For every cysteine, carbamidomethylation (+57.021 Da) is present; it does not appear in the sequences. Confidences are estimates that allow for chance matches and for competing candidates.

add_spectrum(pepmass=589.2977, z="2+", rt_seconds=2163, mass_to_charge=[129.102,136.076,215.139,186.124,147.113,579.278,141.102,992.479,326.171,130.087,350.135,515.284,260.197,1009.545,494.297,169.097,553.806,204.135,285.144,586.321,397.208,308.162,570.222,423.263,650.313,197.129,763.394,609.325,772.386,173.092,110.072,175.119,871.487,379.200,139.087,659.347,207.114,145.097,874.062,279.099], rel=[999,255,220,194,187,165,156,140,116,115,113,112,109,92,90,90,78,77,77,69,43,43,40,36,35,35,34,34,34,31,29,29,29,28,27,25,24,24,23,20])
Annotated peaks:
147.113 y1 +K
260.197 y2 +L
423.263 y3 +Y
494.297 y4 +A
609.325 y5 +D
772.386 y6 +Y
992.479 y8 +GY
186.124 b2 +GK
285.144 b5^2+ +GYY
129.102 y1-H2O
130.087 y1-NH3
169.097 b2-NH3
350.135 internal YDA
136.076 immonium Y
First choice: GKGYYDAYLK
Match probability: 99%
Modifications: none; Monoisotopic mass: 1176.5815 Da; Explained intensity: 61%; Protein: 5-formyltetrahydrofolate cyclo-ligase (MTHFS, P49914); Location: 149-158; Species: Homo sapiens; Observed mass: 1176.581 Da

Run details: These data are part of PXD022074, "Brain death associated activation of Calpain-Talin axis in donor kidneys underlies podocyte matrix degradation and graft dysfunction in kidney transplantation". Organism of origin: Homo sapiens. Sample details: run type: fraction series; material: kidney cortex biopsy, pooled; fraction: gel slice 19. The protease here was trypsin. Source instrument: Q Exactive HF.